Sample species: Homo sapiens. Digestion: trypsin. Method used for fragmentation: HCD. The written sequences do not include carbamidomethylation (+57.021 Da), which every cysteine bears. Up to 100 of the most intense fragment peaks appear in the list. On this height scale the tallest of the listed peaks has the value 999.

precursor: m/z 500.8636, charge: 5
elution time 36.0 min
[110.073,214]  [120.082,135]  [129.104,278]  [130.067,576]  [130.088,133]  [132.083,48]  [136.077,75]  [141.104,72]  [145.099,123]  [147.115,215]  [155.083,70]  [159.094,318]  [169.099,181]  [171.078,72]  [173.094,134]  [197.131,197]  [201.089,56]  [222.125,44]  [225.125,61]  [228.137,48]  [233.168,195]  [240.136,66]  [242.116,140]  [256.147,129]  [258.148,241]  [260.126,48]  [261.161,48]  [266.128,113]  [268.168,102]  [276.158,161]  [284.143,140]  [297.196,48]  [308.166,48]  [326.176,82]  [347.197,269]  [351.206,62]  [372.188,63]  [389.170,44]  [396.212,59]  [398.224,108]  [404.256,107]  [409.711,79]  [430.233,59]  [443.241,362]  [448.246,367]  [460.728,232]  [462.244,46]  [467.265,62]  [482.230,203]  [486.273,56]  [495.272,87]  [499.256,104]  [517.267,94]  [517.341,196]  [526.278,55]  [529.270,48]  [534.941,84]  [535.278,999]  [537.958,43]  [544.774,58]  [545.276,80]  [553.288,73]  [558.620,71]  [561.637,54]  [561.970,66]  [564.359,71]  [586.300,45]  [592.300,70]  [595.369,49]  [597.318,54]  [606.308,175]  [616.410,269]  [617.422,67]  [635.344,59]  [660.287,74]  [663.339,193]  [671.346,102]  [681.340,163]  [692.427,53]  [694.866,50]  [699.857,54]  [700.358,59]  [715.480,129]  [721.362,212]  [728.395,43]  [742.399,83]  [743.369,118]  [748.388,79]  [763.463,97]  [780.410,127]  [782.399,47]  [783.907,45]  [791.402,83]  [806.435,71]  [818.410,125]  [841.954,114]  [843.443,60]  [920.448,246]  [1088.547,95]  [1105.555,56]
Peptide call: LFHQHQEPAKPAVQAPWSTAEK (prob. 0.99)
Chemical formula: C114H170N32O32 | Bond coverage: 17 of 21 | Protein match: Intersectin-1 (ITSN1, Q15811) | Organism: Homo sapiens | Observed mass: 2499.282 Da
Peak annotations:
H immonium	110.073
F immonium	120.082
y1-18	129.104
y2-17^2	130.067
y1-17	130.088
internal PA-28	141.104
internal TA-28	145.099
y1	147.115
internal TA-18	155.083
W immonium	159.094
internal PA	169.099
internal TA	173.094
internal AE	201.089
internal VQ	228.137
a2	233.168
internal STA-18	242.116
internal PW-28	256.147
y2-18	258.148
internal STA	260.126
b2	261.161
internal HQ	266.128
internal PAV	268.168
y2	276.158
internal PW	284.143
internal PAK	297.196
y3	347.197
internal STAE	389.170
b6^2	396.212
b3	398.224
y7^2	409.711
y4-18	430.233
y4	448.246
b7^2	460.728
b12^3	462.244
internal PAVQA	467.265
b13^3	495.272
y5-18	517.267
b4	526.278
y5	535.278
b14^3	537.958
b9^2	544.774
b15^3	561.637
b15^3 13C	561.970
internal PAKPAV	564.359
a5	635.344
b5	663.339
y6	721.362
b13^2	742.399
b6	791.402
b14^2	806.435
y7	818.410
b15^2	841.954
b7	920.448
b9	1088.547